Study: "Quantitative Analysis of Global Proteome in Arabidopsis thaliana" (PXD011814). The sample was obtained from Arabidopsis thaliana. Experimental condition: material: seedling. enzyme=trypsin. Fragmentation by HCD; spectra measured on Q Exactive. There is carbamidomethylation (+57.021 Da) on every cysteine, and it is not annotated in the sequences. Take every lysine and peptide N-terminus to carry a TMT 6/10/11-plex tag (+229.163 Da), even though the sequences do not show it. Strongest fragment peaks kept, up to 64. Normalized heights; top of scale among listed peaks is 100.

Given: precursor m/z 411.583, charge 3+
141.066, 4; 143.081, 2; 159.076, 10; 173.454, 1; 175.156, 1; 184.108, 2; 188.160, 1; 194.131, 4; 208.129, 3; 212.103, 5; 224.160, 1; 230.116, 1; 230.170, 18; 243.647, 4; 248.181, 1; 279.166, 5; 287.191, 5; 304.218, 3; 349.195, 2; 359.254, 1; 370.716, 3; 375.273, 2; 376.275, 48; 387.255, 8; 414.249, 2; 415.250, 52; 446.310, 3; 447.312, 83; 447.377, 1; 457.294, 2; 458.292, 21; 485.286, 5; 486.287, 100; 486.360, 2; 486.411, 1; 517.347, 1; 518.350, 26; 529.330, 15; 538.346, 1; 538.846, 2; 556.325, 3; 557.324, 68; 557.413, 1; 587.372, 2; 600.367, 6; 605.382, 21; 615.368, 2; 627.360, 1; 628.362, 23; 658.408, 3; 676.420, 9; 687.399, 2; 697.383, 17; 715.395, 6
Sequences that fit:
1. GQAAASAAK, probability 0.99
Formula: C47[13C]8H95N13[15N]2O16
Theoretical neutral mass: 1231.7290 Da
Explained intensity: 90%
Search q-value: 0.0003
Protein match: Large ribosomal subunit protein uL2z (RPL8A, P46286)
Location: 248-256
Taxon: Arabidopsis thaliana
Measured neutral mass: 1231.727 Da
Order not shown by the fragments: none
Assignments: 141.066 = AS-H2O internal | 143.081 = AA internal | 159.076 = AS internal | 212.103 = AAS-H2O internal | 224.160 = y2++ | 230.116 = AAS internal | 230.170 = intact tag | 287.191 = b1+ | 376.275 = y1+ | 387.255 = a2+ | 415.250 = b2+ | 447.312 = y2+ | 458.292 = a3+ | 486.287 = b3+ | 518.350 = y3+ | 529.330 = a4+ | 557.324 = b4+ | 587.372 = y4-H2O+ | 600.367 = a5+ | 605.382 = y4+ | 628.362 = b5+ | 658.408 = y5-H2O+ | 676.420 = y5+ | 687.399 = a6+ | 697.383 = b6-H2O+ | 715.395 = b6+